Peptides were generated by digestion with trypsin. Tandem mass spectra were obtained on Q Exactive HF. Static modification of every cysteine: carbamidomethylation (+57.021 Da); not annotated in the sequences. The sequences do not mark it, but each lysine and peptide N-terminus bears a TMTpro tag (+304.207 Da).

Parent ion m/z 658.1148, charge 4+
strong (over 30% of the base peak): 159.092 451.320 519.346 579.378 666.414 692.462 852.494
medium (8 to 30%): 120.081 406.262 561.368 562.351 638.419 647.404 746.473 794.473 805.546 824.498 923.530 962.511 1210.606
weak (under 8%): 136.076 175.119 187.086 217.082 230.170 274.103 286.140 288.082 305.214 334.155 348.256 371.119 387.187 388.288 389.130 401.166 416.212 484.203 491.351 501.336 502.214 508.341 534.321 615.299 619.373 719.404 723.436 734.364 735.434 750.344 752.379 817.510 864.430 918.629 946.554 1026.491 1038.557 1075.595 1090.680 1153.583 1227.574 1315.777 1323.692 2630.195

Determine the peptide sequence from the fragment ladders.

Given a precursor m/z of 658.1148 and a charge of 4+, the neutral mass equals 2628.430 Da.

y ladder, starting at 19.018 for water plus a proton, read from the C-terminus:
y1 451.320: +432.302 = K(+304.21)
y2 579.378: +128.058 = Q
y3 692.462: +113.084 = L/I
y4 805.546: +113.084 = L/I
y5 918.629: +113.083 = L/I
y7 1090.680: +172.051 = maybe D + G; order not shown
What remains between the final y ion and the whole peptide (MH+)? 1538.76 = unidentified residues

b ions read from the N-terminal end; the starting point is a proton (1.007):
b1 406.262: +405.255 = T with the terminal +304.21
b2 519.346: +113.084 = L/I
b3 666.414: +147.068 = F
b4 852.494: +186.080 = W
b5 923.530: +71.036 = A
b6 1038.557: +115.027 = D
b7 1153.583: +115.026 = D
b8 1210.606: +57.023 = G
b9 1323.692: +113.086 = L/I

b 1323.692 plus y 1090.680 differs from the neutral mass plus two protons by 216.07 = maybe D + T, or E + S; order not shown

Putting the steps together: TLFWADDGL{216.07}{172.051}LLLQK. This is not a full sequence. L = Leu or Ile.

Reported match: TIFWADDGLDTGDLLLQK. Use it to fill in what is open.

- DT: calculated 216.075, observed 216.07
- GD: calculated 172.048, observed 172.051
Whole peptide: calculated 2628.430 Da, measured 2628.430.

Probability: 99%
Peak labels:
- immonium F, 120.081
- immonium W, 159.092
- internal DT, 217.082
- internal DTG, 274.103
- internal DGL, 286.140
- internal DDG, 288.082
- intact tag, 305.214
- internal FW, 334.155
- internal GLDT, 387.187
- internal DTGD, 389.130
- internal DDGL, 401.166
- b1, 406.262
- y1, 451.320
- a2, 491.351
- b2-H2O, 501.336
- b2, 519.346
- y2-H2O, 561.368
- y2-NH3, 562.351
- y2, 579.378
- a3, 638.419
- b3, 666.414
- y3, 692.462
- y4, 805.546
- a4, 824.498
- b4, 852.494
- y5, 918.629
- b5, 923.530
- b6, 1038.557
- y7, 1090.680
- b7, 1153.583
- b8, 1210.606
- b9, 1323.692